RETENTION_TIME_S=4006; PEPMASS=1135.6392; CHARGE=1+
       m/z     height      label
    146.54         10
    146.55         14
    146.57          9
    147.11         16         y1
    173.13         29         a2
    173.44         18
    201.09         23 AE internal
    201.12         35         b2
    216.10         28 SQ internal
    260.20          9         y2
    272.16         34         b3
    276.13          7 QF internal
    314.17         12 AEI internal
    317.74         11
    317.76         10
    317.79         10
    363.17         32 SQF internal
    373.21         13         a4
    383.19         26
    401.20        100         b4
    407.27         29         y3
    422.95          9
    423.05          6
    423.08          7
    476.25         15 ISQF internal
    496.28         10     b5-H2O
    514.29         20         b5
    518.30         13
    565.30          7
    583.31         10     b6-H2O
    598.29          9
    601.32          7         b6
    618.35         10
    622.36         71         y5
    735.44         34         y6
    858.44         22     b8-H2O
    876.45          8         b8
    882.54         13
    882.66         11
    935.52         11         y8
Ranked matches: {"TVAEISQFLK": 0.99}
Share of listed intensity explained: 75%; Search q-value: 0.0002; From protein: ADP-ribosylation factor-like protein 5A (ARL5A, Q9Y689); Organism: Homo sapiens; Observed mass: 1134.632 Da; Stretches of unproven order: T1-V2

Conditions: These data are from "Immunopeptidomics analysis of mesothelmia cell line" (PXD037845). Material from Homo sapiens was analysed. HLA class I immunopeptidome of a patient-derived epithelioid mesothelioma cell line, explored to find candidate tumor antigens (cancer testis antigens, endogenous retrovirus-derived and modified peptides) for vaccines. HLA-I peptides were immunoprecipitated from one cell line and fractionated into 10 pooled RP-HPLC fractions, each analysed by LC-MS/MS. Protease: none. Mass spectrometer used: Orbitrap Fusion.